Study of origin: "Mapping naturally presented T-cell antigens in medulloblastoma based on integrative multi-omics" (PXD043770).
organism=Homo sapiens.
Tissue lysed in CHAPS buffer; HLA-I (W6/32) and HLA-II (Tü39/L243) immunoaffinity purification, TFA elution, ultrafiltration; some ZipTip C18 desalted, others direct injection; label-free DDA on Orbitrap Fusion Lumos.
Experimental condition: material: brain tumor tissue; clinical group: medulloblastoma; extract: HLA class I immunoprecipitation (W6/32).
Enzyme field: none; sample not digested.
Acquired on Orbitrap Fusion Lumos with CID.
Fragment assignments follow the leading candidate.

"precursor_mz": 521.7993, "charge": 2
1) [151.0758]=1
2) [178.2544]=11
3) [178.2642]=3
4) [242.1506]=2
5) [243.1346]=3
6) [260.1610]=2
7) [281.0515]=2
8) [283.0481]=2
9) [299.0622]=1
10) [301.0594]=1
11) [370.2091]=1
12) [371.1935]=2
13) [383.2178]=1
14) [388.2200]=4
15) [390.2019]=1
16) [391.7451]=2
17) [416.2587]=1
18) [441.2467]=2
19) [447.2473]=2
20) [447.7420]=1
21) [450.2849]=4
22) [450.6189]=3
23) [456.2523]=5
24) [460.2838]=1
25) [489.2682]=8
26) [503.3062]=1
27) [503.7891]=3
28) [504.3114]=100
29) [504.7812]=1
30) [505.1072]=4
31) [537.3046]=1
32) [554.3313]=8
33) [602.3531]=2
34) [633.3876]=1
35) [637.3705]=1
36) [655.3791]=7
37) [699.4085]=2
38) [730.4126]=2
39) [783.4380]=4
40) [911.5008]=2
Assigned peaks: y2 = 260.16, y3 = 388.22, y4 = 489.27, y5 = 602.35, y6 = 730.41, b2 = 242.15, b4 = 441.25, b5 = 554.33, b6 = 655.38, b7 = 783.44, b8 = 911.50, y2-NH3 = 243.13, y3-H2O = 370.21, y3-NH3 = 371.19, b5-NH3 = 537.30, b6-H2O = 637.37
Interpretation: QLAQLTQQL 0.98
Modifications: none
Precursor mass error: +2.1 ppm
Matched intensity: 25%
Backbone bonds with an ion: 7 of 8
Protein's organism: Homo sapiens
Neutral mass: 1041.584 Da
Residues the ladder does not order: Q1-L2